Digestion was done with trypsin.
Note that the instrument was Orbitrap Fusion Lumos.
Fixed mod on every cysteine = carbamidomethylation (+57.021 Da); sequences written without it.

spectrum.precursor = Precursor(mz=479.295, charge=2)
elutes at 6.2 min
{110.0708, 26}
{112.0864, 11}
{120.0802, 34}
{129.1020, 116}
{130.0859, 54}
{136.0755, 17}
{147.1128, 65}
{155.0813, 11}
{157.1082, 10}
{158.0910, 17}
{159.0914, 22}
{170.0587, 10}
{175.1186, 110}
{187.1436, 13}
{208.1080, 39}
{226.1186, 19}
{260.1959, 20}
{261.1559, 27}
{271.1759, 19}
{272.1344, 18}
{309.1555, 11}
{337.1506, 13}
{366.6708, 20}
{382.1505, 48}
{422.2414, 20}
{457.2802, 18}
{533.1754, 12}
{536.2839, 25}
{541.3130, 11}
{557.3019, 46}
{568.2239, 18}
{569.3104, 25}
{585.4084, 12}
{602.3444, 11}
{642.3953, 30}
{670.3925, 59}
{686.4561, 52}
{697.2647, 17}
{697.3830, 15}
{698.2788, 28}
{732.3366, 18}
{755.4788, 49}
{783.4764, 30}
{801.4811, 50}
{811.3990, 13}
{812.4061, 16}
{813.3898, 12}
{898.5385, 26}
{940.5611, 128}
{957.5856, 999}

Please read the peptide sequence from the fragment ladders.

The precursor ion (m/z 479.295, charge 2+) has a neutral mass of 956.575 Da.

y-ion ladder, read starting at the C-terminus, from H2O plus a proton (19.018):
y1 175.1186: +156.1008 = R
y ion 585.4084: +410.2898 = a gap (residues unknown)
y ion 686.4561: +101.0477 = T
y ion 801.4811: +115.0250 = D
From the last y ion to the intact peptide (MH+): 156.10 = R

b ladder (N-terminus first), start = proton (1.007):
b2 272.1344: +271.1271 = perhaps D + R (order unknown)
b ion 557.3019: +285.1675 = perhaps V + W (order unknown)
b ion 670.3925: +113.0906 = L/I
b ion 783.4764: +113.0839 = L/I
MH+ minus water minus the last b ion: 156.10 = R

Between the cleavages of b 557.3019 and y 585.4084, by the precursor mass: 184.12 = perhaps A + L/I (order unknown)

Putting the steps together: RDT<gap 184.12>LLR. This is not a full sequence. L = Leu or Ile.

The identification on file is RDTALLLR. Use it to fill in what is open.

Gap 184.12 -> AL (184.121)
Whole peptide: calculated 956.577 Da, measured 956.575.

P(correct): 99%
Marked peaks: imm R-NH3 = 112.09, y1-H2O = 157.11, y1-NH3 = 158.09, y1 = 175.12, y2-NH3 = 271.18, b2 = 272.13, b5 = 557.30, y5 = 585.41, a6 = 642.40, b6 = 670.39, y6 = 686.46, a7 = 755.48, b7 = 783.48, y7 = 801.48, p = 957.59